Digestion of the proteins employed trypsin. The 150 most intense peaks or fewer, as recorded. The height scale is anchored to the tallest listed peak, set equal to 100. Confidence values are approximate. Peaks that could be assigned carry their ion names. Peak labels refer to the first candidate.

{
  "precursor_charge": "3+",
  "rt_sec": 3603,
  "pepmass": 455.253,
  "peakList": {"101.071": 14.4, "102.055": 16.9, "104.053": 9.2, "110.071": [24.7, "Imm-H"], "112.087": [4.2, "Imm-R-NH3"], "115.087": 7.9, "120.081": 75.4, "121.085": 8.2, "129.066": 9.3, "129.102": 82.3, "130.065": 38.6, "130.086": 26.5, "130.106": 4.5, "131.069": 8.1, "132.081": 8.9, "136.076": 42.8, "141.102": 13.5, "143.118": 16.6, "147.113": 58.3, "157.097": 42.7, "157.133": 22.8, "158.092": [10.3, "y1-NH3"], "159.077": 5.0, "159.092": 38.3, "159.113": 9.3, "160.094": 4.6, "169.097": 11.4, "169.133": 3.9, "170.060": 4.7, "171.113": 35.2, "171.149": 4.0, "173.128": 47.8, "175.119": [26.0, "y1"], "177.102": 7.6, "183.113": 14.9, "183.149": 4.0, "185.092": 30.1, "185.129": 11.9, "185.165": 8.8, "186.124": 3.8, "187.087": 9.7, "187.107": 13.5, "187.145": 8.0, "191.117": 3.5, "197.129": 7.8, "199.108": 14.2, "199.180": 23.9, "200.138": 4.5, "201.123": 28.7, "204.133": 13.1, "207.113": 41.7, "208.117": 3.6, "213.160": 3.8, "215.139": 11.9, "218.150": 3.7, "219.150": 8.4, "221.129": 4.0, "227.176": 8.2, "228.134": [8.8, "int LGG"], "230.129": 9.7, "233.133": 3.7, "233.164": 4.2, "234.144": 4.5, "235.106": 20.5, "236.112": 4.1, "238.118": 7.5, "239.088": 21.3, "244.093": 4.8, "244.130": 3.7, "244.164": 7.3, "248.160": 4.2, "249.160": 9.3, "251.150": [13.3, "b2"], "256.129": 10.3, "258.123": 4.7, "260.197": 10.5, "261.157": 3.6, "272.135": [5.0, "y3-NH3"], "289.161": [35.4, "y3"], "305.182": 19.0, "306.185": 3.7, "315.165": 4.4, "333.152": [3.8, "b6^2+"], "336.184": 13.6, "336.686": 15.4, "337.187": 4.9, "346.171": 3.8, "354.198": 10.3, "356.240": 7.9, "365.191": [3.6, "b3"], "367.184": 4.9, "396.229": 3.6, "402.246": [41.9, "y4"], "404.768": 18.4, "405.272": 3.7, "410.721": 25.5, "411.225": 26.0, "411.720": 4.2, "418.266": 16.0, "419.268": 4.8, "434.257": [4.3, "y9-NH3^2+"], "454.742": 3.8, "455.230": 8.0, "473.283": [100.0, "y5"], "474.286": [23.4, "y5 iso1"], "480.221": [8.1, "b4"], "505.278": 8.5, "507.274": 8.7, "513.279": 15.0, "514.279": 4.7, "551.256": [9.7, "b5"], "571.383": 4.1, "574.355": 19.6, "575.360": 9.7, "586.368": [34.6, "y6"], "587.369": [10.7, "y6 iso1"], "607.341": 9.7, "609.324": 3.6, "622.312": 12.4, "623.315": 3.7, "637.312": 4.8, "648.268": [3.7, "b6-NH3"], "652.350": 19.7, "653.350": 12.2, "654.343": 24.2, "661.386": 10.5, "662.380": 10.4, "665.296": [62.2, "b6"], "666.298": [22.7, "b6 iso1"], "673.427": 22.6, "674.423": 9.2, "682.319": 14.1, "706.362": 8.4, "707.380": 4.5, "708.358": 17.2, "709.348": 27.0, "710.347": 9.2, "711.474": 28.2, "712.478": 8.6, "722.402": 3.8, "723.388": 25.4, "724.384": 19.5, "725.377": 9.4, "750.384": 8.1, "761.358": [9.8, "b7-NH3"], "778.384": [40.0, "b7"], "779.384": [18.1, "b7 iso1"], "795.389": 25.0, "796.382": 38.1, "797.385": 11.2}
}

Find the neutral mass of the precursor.
1362.737 Da. Working: subtract the proton mass 1.00728 from the m/z, then multiply by 3.

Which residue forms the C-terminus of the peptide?
Arginine (R)

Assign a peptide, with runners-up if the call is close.
LHNDANILALGGR
Confidence: secure
Another precursor seems to contribute: SPAFMNIK/2 at m/z 454.24, with 147.113 [y1], 185.092 [b2], 256.129 [b3], 260.197 [y2], 505.278 [y4], 652.350 [y5], 723.388 [y6]